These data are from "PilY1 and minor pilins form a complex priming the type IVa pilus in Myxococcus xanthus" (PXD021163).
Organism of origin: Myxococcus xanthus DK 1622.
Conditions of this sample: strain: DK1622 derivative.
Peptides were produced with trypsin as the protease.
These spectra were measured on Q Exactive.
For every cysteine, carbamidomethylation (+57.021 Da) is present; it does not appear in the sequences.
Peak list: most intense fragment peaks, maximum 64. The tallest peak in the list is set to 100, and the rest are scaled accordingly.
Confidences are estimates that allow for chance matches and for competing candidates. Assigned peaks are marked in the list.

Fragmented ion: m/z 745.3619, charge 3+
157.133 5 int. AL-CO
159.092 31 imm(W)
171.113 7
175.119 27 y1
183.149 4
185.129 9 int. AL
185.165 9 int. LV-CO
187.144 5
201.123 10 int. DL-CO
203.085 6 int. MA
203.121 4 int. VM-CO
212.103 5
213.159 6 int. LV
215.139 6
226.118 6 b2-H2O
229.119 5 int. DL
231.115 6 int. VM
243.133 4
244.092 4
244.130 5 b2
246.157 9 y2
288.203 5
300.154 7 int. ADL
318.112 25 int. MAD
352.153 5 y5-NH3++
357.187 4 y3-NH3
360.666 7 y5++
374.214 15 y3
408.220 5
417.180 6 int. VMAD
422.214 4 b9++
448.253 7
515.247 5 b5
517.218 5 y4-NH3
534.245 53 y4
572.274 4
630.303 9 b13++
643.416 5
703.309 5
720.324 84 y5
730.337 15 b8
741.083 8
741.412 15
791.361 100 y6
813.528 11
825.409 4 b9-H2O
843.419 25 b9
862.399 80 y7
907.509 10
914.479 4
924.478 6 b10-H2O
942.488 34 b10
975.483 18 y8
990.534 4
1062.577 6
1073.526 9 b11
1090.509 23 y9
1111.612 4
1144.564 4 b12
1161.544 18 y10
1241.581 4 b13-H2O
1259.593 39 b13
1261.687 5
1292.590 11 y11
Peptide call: DKDGVGSALVMADLAAWCQAR
Confidence: confident, 99%
Mods: only the fixed ones
Molecular formula: C94H152N28O31S2
Intensity explained: 85%
Cleavages seen: 15 of 20
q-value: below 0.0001
Species: Myxococcus xanthus
Observed mass: 2233.064 Da
Residues the ladder does not order: D1-K2, D3-V5, G6-A8